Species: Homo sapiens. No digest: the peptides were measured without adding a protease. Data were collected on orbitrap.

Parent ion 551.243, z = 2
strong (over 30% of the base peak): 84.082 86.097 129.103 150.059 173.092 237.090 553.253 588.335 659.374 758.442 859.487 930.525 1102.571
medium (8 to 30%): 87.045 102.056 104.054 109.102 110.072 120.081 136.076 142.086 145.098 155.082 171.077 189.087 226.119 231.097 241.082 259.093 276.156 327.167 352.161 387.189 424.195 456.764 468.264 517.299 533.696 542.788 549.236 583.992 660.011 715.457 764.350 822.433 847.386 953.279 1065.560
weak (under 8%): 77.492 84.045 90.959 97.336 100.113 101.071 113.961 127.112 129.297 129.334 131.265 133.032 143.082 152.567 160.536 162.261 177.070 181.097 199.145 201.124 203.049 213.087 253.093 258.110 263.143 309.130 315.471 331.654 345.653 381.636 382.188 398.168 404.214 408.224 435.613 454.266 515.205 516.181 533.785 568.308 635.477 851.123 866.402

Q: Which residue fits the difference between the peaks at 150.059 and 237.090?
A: The gap is 87.031, which matches serine (S), residue mass 87.032.

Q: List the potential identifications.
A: FPHGNPGGTSM
Reliability: confident, 99%

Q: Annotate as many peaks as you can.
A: 150.059 [y1] | 237.090 [y2] | 549.236 [y6] | 382.188 [b3] | 553.253 [b5] | 764.350 [b8] | 345.653 [b7-NH3++] | 847.386 [b9-H2O] | 424.195 [b9-H2O++] | 309.130 [internal HGN] | 104.054 [imm M] | 110.072 [imm H] | 120.081 [imm F]
Another precursor seems to contribute: ATATVAALQEK (2+), giving 173.092 [b2] | 276.156 [y2] | 404.214 [y3] | 517.299 [y4] | 588.335 [y5] | 659.374 [y6] | 758.442 [y7] | 859.487 [y8] | 930.525 [y9]